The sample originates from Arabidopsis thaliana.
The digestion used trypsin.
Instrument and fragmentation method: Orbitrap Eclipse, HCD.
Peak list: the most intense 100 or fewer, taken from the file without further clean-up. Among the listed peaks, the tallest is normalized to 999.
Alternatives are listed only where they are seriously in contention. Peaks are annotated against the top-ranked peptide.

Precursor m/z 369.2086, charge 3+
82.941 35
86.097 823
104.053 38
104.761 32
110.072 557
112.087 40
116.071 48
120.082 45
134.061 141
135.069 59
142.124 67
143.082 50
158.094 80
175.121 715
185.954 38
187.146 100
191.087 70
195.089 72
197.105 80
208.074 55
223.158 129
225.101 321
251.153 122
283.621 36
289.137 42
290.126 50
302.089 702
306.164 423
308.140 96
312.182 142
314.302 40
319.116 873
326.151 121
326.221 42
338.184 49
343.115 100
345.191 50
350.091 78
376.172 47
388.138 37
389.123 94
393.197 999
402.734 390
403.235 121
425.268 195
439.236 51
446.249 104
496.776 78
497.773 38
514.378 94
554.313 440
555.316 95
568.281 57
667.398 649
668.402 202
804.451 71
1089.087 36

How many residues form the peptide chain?
9 residues in total.

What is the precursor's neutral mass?
(m/z − 1.00728) × 3 = 1104.604 Da.

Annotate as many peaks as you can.
- immonium L/I, 86.097
- y(1)+, 175.121
- y(5)+, 667.398
- immonium H, 110.072
- y(4)+, 554.313
- y(6)++, 402.734
- int(SH), 225.101
- y(5)+ 13C, 668.402
- y(3)+, 425.268
- y(2)+, 312.182
- int(HL-CO), 223.158
- int(HL), 251.153
- int(TSH), 326.151
- y(6)++ 13C, 403.235
- y(7)++, 446.249
- a(2)+, 187.146
- int(TSH-H2O), 308.140
- y(4)+ 13C, 555.316
- y(1)-NH3+, 158.094
- int(SH-CO), 197.105
- y(8)++, 496.776
- y(6)+, 804.451
- b(4)+, 439.236
- immonium R-NH3, 112.087

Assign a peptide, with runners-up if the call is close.
LTSHLELHR
Reliability: 99%

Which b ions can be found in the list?
b4.

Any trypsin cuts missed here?
Zero missed sites.